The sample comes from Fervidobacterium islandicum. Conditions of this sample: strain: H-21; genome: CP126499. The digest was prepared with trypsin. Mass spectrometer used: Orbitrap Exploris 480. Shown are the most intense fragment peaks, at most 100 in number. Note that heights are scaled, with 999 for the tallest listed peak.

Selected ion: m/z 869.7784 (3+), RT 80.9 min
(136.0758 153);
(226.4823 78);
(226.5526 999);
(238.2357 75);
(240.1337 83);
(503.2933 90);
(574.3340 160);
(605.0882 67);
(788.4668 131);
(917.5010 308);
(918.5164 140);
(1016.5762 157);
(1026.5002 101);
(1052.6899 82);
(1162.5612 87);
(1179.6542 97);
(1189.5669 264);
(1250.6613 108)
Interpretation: AGNENRPSLSYPAAYVETIAVGATR
Assignment confidence: 90%
Modifications: none
Molecular formula: C113H179N33O38
Monoisotopic mass: 2606.3089 Da
Cleavages seen: 9 of 24
Protein match: S8 family serine peptidase (NA23_05775, A0AAI8CLQ9)
Protein's organism: Fervidobacterium islandicum
Observed mass: 2606.313 Da
Termini: one end was not made by the enzyme
Interpreted peaks: 917.5010 y(9) | 1189.5669 b(11) | 574.3340 y(6) | 1016.5762 y(10) | 136.0758 imm Y | 788.4668 y(8) | 1250.6613 y(12) | 1026.5002 b(10) | 1179.6542 y(11) | 503.2933 y(5) | 240.1337 internal PAA